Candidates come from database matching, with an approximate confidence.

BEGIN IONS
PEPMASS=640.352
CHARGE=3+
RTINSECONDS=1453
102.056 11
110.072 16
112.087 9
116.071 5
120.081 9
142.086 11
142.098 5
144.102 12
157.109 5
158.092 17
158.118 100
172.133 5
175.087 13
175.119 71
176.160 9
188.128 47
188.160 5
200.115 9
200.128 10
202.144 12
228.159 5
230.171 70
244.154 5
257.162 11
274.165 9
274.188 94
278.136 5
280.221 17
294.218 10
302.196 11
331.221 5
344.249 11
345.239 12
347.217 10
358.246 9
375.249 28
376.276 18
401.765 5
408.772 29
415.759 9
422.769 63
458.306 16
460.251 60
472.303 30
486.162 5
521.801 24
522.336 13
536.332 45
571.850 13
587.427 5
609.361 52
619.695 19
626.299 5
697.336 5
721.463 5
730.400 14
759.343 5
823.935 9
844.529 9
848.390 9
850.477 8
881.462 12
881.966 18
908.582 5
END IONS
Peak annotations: 175.119 is y1 +R, 274.188 is y2 +V, 460.251 is y4 +GE, 848.390 is y7 +AW[Oxidation]D, 587.427 is b1 +[TMT6plex]-K[TMT6plex], 294.218 is b1 2+, 358.246 is b2 2+ +Q, 844.529 is b3 +E, 422.769 is b3 2+, 472.303 is b4 2+ +V, 536.332 is b5 2+ +Q, 571.850 is b6 2+ +A, 730.400 is b8 2+ +W[Oxidation]D, 157.109 is y1-H2O, 158.092 is y1-NH3, 257.162 is y2-NH3, 759.343 is y6-H2O, 102.056 is immonium E, 112.087 is immonium R-NH3, 230.171 is intact tag
What it could be:
#1 [TMT6plex]-K[TMT6plex]QEVQAW[Oxidation]DGEVR (prob. 75%)

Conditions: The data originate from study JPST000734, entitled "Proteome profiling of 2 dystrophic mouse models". Sample origin: Mus musculus. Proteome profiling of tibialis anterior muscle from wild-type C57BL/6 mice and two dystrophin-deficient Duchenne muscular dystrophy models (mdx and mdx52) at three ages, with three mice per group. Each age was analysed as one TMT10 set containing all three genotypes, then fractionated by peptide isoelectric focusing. The sample: strain: C57BL/6 background; material: tibialis anterior muscle; health: mixed: healthy and Duchenne muscular dystrophy models; time: 16 weeks of age; multiplexed genotypes: wild type, mdx, mdx52 (3 mice each); fraction: IEF fraction 61. Protein digestion was performed with trypsin. The fragmentation method was HCD, and the measurements were made on Q Exactive.